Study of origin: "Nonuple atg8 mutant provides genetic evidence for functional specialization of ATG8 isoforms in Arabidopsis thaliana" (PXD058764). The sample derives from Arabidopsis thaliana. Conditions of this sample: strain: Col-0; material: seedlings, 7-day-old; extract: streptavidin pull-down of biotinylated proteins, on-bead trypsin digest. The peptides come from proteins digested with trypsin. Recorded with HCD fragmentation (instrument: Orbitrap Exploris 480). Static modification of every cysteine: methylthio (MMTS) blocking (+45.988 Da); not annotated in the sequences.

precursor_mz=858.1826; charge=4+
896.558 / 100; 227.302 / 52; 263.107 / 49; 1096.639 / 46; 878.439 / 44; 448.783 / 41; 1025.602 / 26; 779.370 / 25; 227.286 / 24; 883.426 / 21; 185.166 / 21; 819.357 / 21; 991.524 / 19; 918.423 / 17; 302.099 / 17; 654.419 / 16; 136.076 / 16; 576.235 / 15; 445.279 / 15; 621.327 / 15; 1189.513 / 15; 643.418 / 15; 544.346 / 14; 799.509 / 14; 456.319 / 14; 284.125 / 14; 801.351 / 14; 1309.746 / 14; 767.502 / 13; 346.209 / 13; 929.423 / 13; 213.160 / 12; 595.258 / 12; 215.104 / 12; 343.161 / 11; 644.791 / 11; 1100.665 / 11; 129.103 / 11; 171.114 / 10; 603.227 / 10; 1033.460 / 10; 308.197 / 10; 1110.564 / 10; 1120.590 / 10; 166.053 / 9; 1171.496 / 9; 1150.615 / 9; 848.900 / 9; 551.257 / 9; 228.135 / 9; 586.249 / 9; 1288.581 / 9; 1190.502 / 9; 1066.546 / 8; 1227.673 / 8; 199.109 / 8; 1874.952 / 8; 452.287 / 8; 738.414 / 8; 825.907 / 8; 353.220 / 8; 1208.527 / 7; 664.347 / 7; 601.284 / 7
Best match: LVSEGDSMVDSSVVDSVDADINVAEPGVVVVGAAK [90%]
PTMs: none | Formula: C145H241N37O56S | Calculated mass: 3428.6869 Da | Share of listed intensity explained: 47% | Bonds covered: 14 of 34 | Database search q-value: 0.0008 | Order not fixed by the main ion series: L1-V2, S3-D6, S7-M8, S11-I21, N22-V23, G27-V28, G32-K35
Fragment matches: 896.56 y10, 1096.64 y12, 448.78 y10(2+), 1025.60 y11, 185.17 a2, 819.36 b8, 918.42 b9, 302.10 int EGD, 445.28 y5, 1189.51 b12-H2O, 643.42 y7, 544.35 y6, 799.51 y9, 284.13 int EPG, 801.35 b8-H2O, 1309.75 y14, 346.21 y4, 213.16 b2, 343.16 int DIN, 129.10 y1-H2O, 1033.46 b10, 228.14 int VGA, 1288.58 b13-H2O, 452.29 int PGVVV, 353.22 int PGVV, 601.28 b6